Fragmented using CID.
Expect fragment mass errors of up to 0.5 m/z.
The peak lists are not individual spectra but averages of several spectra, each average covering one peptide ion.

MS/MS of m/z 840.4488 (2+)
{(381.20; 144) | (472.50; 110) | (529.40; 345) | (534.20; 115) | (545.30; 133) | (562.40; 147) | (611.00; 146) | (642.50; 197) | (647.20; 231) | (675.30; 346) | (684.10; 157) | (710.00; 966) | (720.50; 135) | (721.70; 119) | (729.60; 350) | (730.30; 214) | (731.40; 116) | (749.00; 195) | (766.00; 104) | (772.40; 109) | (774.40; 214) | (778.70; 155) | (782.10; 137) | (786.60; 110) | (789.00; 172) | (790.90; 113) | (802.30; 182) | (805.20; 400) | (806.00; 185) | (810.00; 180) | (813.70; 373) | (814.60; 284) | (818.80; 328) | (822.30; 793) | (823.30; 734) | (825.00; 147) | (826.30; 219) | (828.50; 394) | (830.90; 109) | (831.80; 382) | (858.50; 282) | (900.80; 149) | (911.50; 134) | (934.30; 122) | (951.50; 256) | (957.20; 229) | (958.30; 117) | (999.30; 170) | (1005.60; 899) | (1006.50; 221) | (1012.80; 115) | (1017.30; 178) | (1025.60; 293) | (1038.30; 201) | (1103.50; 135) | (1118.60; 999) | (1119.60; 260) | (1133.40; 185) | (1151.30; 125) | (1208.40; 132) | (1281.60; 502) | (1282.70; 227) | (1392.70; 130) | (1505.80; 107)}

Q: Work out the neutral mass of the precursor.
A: Using (m/z − 1.00728) × 2, the mass is 1678.883 Da.

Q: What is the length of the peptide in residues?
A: Length: 14 residues.

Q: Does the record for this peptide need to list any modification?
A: No modification to report.

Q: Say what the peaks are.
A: 381.20 [b3-H2O], 472.50 [y4], 529.40 [y5], 534.20 [a4], 545.30 [b4-NH3], 562.40 [b4], 642.50 [y6], 647.20 [a5], 675.30 [b5], 710.00 [y12++], 729.60 [y7], 822.30 [b6], 831.80 [precursor-H2O++], 858.50 [y8], 951.50 [b7], 1005.60 [y9], 1006.50 [y9 iso1], 1038.30 [b8], 1118.60 [y10], 1119.60 [y10 iso1], 1133.40 [b9-H2O], 1208.40 [b10], 1281.60 [y11], 1282.70 [y11 iso1], 1392.70 [b12], 1505.80 [b13]

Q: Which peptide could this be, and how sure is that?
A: FNHYLFESIGALIR
Match confidence: 0.99

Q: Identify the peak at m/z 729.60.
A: m/z 729.60 is due to y7, that is, the last 7 residues (SIGALIR), charge 1+.